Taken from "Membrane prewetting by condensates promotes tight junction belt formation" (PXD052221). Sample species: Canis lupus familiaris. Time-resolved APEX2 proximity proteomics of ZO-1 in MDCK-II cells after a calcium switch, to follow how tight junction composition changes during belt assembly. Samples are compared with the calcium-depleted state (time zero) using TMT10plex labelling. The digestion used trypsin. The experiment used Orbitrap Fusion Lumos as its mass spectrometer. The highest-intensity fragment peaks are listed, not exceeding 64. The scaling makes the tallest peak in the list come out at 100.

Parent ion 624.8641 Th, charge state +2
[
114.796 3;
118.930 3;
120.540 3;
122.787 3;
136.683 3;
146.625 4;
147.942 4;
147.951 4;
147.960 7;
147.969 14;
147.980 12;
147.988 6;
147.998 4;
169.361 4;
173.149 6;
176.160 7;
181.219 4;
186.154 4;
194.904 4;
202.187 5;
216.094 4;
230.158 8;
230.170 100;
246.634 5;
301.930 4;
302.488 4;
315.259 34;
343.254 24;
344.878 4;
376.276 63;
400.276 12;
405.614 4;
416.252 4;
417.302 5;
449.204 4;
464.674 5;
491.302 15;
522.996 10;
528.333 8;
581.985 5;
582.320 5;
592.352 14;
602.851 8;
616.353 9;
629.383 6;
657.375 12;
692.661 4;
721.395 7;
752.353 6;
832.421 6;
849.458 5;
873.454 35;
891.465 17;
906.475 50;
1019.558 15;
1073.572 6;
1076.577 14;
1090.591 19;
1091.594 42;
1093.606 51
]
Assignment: (+229.16)-IGQETDK(+229.16) (98%)
Formula: C48[13C]8H95N11[15N]2O18
Calculated mass: 1247.7127 Da
Precursor mass error: +0.7 ppm
Intensity explained: 53%
Bonds covered: 6 of 6
Fragment ions:
[
114.796 3 unknown;
118.930 3 unknown;
120.540 3 unknown;
122.787 3 unknown;
136.683 3 unknown;
146.625 4 unknown;
147.942 4 unknown;
147.951 4 unknown;
147.960 7 unknown;
147.969 14 unknown;
147.980 12 unknown;
147.988 6 unknown;
147.998 4 unknown;
169.361 4 unknown;
173.149 6 unknown;
176.160 7 unknown;
181.219 4 unknown;
186.154 4 unknown;
194.904 4 unknown;
202.187 5 unknown;
216.094 4 unknown;
230.158 8 unknown;
230.170 100 whole tag;
246.634 5 unknown;
301.930 4 unknown;
302.488 4 unknown;
315.259 34 a1;
343.254 24 b1;
344.878 4 unknown;
376.276 63 y1;
400.276 12 b2;
405.614 4 unknown;
416.252 4 unknown;
417.302 5 unknown;
449.204 4 unknown;
464.674 5 unknown;
491.302 15 y2;
522.996 10 unknown;
528.333 8 b3;
581.985 5 unknown;
582.320 5 unknown;
592.352 14 y3;
602.851 8 unknown;
616.353 9 parent-NH3++;
629.383 6 a4;
657.375 12 b4;
692.661 4 unknown;
721.395 7 y4;
752.353 6 unknown;
832.421 6 y5-NH3;
849.458 5 y5;
873.454 35 b6;
891.465 17 unknown;
906.475 50 y6;
1019.558 15 unknown;
1073.572 6 unknown;
1076.577 14 unknown;
1090.591 19 unknown;
1091.594 42 unknown;
1093.606 51 unknown
]